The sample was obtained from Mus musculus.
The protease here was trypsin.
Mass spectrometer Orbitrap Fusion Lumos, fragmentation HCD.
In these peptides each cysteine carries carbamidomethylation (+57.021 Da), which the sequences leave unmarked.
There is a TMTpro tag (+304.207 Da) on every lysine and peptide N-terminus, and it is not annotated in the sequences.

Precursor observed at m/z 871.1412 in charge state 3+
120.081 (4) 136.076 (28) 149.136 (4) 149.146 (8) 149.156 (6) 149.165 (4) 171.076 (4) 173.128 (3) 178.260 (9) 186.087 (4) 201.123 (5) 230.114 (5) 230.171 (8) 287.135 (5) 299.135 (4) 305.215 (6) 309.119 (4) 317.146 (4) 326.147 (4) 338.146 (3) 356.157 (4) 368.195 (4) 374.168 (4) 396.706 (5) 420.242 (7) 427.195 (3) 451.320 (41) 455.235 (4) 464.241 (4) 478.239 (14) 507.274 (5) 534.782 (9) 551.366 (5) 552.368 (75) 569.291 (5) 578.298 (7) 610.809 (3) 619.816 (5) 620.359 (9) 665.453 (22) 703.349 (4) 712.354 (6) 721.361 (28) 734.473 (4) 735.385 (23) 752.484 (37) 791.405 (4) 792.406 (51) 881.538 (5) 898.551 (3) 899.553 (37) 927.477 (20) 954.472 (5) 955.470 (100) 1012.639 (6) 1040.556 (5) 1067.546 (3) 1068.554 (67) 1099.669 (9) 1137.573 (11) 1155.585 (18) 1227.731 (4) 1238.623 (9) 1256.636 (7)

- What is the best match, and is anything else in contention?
  DSLDGYISTQGASLFSLTK
Posterior probability: 99%

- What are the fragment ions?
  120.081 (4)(immonium F) 136.076 (28)(immonium Y) 149.136 (4)(none) 149.146 (8)(none) 149.156 (6)(none) 149.165 (4)(none) 171.076 (4)(none) 173.128 (3)(internal SL-CO) 178.260 (9)(none) 186.087 (4)(internal QG) 201.123 (5)(internal SL) 230.114 (5)(internal TQ) 230.171 (8)(none) 287.135 (5)(internal TQG) 299.135 (4)(internal STQ-H2O) 305.215 (6)(intact tag) 309.119 (4)(none) 317.146 (4)(internal STQ) 326.147 (4)(none) 338.146 (3)(none) 356.157 (4)(none) 368.195 (4)(none) 374.168 (4)(internal STQG) 396.706 (5)(none) 420.242 (7)(b1) 427.195 (3)(none) 451.320 (41)(y1) 455.235 (4)(none) 464.241 (4)(none) 478.239 (14)(none) 507.274 (5)(b2) 534.782 (9)(none) 551.366 (5)(none) 552.368 (75)(y2) 569.291 (5)(none) 578.298 (7)(none) 610.809 (3)(none) 619.816 (5)(none) 620.359 (9)(b3) 665.453 (22)(y3) 703.349 (4)(none) 712.354 (6)(none) 721.361 (28)(none) 734.473 (4)(y4-H2O) 735.385 (23)(b4) 752.484 (37)(y4) 791.405 (4)(none) 792.406 (51)(b5) 881.538 (5)(y5-H2O) 898.551 (3)(none) 899.553 (37)(y5) 927.477 (20)(a6) 954.472 (5)(none) 955.470 (100)(b6) 1012.639 (6)(y6) 1040.556 (5)(a7) 1067.546 (3)(none) 1068.554 (67)(b7) 1099.669 (9)(y7) 1137.573 (11)(b8-H2O) 1155.585 (18)(b8) 1227.731 (4)(y9) 1238.623 (9)(b9-H2O) 1256.636 (7)(b9)

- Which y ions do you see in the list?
  y1, y2, y3, y4, y5, y6, y7 and y9.

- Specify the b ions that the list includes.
  b1, b2, b3, b4, b5, b6, b7, b8 and b9.

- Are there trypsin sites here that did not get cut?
  Zero missed sites.